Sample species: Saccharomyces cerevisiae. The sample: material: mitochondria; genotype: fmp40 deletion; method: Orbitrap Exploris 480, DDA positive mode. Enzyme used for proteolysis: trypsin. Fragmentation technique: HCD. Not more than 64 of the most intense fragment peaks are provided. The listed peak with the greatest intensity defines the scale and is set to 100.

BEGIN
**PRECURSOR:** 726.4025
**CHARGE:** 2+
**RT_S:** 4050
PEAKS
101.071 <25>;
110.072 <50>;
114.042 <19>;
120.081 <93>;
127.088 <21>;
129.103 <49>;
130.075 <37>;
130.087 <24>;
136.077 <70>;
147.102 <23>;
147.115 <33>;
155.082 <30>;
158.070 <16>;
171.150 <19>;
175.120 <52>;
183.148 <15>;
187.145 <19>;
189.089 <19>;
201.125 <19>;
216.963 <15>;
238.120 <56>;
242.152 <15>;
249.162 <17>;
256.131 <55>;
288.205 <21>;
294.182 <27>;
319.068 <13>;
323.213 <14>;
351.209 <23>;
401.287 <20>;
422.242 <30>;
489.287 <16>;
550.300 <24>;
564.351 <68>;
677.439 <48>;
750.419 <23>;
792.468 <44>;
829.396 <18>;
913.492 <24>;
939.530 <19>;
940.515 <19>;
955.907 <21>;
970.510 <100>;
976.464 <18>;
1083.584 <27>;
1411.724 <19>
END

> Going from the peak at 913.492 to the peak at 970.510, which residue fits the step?
A residue mass of 57.021, that of glycine (G), matches the observed gap of 57.018.

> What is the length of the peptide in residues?
The peptide has 14 residues.

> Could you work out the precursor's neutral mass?
That works out to 1450.790 Da: (m/z − 1.00728) × 2.

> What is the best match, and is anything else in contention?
{"GPTLLGYSIQGAFK": "high"}

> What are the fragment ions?
101.07 (immonium Q); 120.08 (immonium F); 127.09 (a2); 129.10 (y1-H2O); 130.09 (y1-NH3); 136.08 (immonium Y); 147.12 (y1); 155.08 (b2); 201.13 (int(SI)); 238.12 (b3-H2O); 242.15 (int(IQ)); 256.13 (b3); 294.18 (y2); 351.21 (b4-H2O); 422.24 (y4); 550.30 (y5); 750.42 (y7); 913.49 (y8); 970.51 (y9); 1083.58 (y10)